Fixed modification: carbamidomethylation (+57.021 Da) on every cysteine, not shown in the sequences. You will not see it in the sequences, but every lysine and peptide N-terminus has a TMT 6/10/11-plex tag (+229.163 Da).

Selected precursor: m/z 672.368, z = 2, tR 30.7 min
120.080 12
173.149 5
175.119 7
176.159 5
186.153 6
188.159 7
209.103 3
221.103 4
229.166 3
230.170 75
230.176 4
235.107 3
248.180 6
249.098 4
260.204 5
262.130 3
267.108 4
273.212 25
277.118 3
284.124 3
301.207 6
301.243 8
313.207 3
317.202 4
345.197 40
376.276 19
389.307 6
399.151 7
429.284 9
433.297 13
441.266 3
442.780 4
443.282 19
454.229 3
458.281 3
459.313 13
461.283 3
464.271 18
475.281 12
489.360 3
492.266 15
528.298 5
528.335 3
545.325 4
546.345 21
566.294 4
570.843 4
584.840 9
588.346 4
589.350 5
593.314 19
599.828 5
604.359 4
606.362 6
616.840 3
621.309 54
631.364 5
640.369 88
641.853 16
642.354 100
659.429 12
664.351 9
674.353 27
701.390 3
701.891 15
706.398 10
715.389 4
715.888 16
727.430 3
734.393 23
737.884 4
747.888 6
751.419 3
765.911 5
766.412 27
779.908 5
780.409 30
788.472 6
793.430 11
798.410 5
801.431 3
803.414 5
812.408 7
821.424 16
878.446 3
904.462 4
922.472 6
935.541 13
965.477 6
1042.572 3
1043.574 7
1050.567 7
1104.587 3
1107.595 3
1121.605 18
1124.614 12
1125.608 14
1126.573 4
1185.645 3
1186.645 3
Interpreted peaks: 376.28 -> y1+ | 345.20 -> b1+ | 492.27 -> b2+ | 621.31 -> b3+ | 734.39 -> b4+ | 821.42 -> b5+ | 459.31 -> y2-CH4SO+ | 546.35 -> y3-CH4SO+ | 659.43 -> y4-CH4SO+ | 706.40 -> y4-NH3+ | 788.47 -> y5-CH4SO+ | 935.54 -> y6-CH4SO+ | 803.41 -> b5-H2O+ | 904.46 -> b6-CH4SO+ | 317.20 -> a1+ | 464.27 -> a2+ | 593.31 -> a3+ | 793.43 -> a5+ | 640.37 -> prec-CH4SO++ | 120.08 -> immonium F | 230.17 -> intact tag
Proposed peptide: DFELSM(ox)K
Estimated confidence: 95%
Also possible: -
Mods: oxidation on M6 | Formula: C54[13C]8H100N10[15N]2O18S | Theoretical neutral mass: 1342.7208 Da | Intensity explained: 43% | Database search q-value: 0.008 | Source protein: Inactive phospholipase C-like protein 1 (Plcl1, Q62688) | Organism: Rattus norvegicus

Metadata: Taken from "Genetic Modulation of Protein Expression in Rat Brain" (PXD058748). Sample: Rattus norvegicus. Conditions of this sample: material: whole brain. The peptides come from proteins digested with trypsin. The instrument in this experiment was Orbitrap Fusion; ions were fragmented by HCD.